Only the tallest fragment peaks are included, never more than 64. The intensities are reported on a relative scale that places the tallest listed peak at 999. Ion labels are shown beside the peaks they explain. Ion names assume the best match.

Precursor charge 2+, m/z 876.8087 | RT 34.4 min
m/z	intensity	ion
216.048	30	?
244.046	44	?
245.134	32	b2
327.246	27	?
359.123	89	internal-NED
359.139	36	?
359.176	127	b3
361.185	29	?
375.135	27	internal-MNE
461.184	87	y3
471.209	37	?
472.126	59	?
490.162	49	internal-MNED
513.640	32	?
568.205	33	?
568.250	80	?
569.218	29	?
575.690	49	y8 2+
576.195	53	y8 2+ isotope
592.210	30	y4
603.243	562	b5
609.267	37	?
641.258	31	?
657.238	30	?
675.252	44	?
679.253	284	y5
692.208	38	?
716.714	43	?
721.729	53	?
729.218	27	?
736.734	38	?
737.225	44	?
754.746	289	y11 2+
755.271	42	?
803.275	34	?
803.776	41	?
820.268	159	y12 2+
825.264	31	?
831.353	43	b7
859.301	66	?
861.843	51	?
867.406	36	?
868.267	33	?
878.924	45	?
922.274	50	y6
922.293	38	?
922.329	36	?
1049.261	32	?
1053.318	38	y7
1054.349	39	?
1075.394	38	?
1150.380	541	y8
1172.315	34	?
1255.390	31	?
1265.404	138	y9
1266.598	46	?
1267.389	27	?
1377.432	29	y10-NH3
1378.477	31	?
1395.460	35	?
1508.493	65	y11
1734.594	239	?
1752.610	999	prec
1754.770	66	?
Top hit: LMNEDPMY[Phospho]SMY[Phospho]AK 99%
Elemental formula: C69H107N15O28P2S3 | Error: -1.1 ppm | Bond coverage: 10 of 12 | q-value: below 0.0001 | From protein: Signal transducing adapter molecule 1 (STAM, Q92783) | Protein positions: 374-386 | Species: Homo sapiens

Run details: The material is from Homo sapiens. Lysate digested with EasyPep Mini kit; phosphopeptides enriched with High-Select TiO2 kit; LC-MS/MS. Recorded for this sample: strain: HEK293T; material: cell lysate; extract: TiO2 phosphopeptide enrichment. Digestion: trypsin.